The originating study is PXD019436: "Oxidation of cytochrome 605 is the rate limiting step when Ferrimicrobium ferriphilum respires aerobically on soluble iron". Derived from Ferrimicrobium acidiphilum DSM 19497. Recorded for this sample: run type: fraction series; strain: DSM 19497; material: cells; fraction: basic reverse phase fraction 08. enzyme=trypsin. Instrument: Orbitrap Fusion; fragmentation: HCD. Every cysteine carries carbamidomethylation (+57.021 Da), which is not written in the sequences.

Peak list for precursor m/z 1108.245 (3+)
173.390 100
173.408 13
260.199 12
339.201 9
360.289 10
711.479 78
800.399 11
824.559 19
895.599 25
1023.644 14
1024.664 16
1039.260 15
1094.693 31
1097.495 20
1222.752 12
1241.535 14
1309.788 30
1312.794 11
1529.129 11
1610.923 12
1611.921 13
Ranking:
- AM(ox)TTFSSQQVLM(ox)QAGVGMLSQAQALPQLILK (more likely than not)
- AM(ox)TTFSSQQVLMQAGVGM(ox)LSQAQALPQLILK (less likely)
Protein: Flagellin (hag, A0A0D8FYD3) | Protein positions: 244-274 | Taxon: Ferrimicrobium acidiphilum | Measured neutral mass: 3321.713 Da
Assigned peaks, taking the likeliest candidate: {"260.20": "y2", "339.20": "internal LPQ", "711.48": "y6", "824.56": "y7", "895.60": "y8", "1023.64": "y9", "1094.69": "y10", "1097.50": "b10", "1222.75": "y11", "1309.79": "y12", "1610.92": "y15", "1611.92": "y15 13C"}